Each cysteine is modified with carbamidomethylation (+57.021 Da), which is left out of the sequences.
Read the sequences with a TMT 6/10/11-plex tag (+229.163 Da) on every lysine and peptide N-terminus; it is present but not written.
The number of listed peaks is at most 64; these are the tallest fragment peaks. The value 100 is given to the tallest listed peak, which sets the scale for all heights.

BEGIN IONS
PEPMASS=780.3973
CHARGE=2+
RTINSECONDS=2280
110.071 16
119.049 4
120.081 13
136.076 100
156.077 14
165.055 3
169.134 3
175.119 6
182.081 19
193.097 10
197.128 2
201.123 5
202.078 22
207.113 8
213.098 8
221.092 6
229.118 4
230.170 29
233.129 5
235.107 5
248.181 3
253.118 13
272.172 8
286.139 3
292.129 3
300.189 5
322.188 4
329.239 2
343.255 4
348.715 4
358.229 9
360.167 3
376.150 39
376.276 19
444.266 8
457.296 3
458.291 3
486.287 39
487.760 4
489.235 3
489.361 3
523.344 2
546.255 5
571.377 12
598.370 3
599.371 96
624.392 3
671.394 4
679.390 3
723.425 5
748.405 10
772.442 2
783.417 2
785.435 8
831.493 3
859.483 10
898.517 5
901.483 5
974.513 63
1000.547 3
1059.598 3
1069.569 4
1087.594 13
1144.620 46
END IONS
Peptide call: QQLPYDLGYAY (very high, 99%)
PTMs: only the fixed ones | Elemental formula: C71[13C]4H107N14[15N]O21 | Calculated monoisotopic mass: 1558.7870 Da | Precursor error: -4.5 ppm | Cleavages seen: 9 of 10 | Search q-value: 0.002 | Observed mass: 1558.780 Da | Termini: one end was not made by the enzyme | Order not fixed by the main ion series: P4-Y5
Identified fragments:
m/z 136.076: immonium Y
m/z 599.371: b3
m/z 974.513: b6
m/z 1144.620: b8
m/z 376.150: internal PYD
m/z 486.287: b2
m/z 230.170: tag ion
m/z 182.081: y1
m/z 253.118: y2
m/z 1087.594: b7
m/z 571.377: a3
m/z 193.097: internal GY-CO
m/z 859.483: b5
m/z 358.229: b1
m/z 221.092: internal GY
m/z 235.107: y2-H2O
m/z 201.123: internal DL-CO
m/z 546.255: internal PYDLG
m/z 229.118: internal DL
m/z 831.493: a5
m/z 458.291: a2
m/z 679.390: b4-NH3
m/z 286.139: internal DLG
m/z 489.235: internal LPYD
m/z 1059.598: a7
m/z 292.129: internal GYA

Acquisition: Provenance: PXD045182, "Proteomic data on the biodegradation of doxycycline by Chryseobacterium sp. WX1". Sample source (organism): Chryseobacterium sp. P567. Recorded for this sample: strain: WX1; material: cells; time: 24 h; medium: doxycycline degradation medium. Digested with trypsin. Run on Orbitrap Exploris 480, fragmented with HCD.